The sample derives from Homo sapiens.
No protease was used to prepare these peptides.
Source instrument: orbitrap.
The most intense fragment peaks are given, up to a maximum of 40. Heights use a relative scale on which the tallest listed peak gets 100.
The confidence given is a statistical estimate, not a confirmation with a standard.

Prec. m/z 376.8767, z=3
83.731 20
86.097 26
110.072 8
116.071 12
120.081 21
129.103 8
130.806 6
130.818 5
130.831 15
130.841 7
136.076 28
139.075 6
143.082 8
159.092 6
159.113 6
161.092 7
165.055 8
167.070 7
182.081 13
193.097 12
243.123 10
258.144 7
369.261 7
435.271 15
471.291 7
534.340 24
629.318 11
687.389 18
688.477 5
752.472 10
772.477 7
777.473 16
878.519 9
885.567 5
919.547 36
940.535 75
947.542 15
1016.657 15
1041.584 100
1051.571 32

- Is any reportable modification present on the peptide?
  Negative.

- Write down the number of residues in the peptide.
  It contains 9 residues.

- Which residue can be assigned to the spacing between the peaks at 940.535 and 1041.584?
  They sit 101.049 apart, and that matches threonine (T) (residue mass 101.048).

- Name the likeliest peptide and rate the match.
  STSRVRLFY
Conf.: near certain

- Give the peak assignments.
  imm. L/I at 86.097 | imm. F at 120.081 | imm. Y at 136.076 | a2 at 161.092 | y1 at 182.081 | internal-VRL at 369.261 | b6 at 687.389 | a8 at 919.547 | y7 at 940.535 | b8 at 947.542 | y8 at 1041.584